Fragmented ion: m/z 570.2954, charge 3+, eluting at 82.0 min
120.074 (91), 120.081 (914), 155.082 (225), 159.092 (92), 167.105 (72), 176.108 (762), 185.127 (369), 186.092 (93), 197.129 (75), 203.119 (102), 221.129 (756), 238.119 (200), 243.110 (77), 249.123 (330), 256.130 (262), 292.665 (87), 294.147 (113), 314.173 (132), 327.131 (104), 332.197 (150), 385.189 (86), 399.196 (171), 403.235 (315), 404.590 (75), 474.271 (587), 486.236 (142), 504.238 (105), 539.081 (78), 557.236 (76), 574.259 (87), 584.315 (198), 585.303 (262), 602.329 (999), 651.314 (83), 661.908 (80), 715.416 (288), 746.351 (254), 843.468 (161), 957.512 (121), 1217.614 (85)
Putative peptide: FTPGTFTNQIQAAFR[Label:13C(6)15N(4)] (99%)
PTMs: a heavy SILAC label on R15; Calculated mass: 1707.8608 Da; Intensity explained: 70%; Bond coverage: 11 of 14; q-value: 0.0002; Measured neutral mass: 1707.864 Da; Residues whose order the peaks leave open: F1-T2, P3-T5
Fragment matches:
  602.329 y5
  120.081 Imm-F
  221.129 a2
  474.271 y4
  185.127 y1
  249.123 b2
  403.235 y3
  715.416 y6
  585.303 y5-NH3
  256.130 TPG internal
  155.082 PG internal
  238.119 TPG-H2O internal
  843.468 y7
  332.197 y2
  486.236 b5-H2O
  957.512 y8
  504.238 b5
  385.189 b4-H2O
  1217.614 b11-H2O
  651.314 b6
  243.110 NQ internal

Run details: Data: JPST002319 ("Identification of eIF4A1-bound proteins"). The specimen is from Homo sapiens. Experimental condition: strain: HEK293; material: cells; extract: streptavidin pulldown; silac mix: light naive cells vs heavy SBP-tagged eIF4A1-expressing cells. Proteins were digested with trypsin. Note that the instrument was Q Exactive.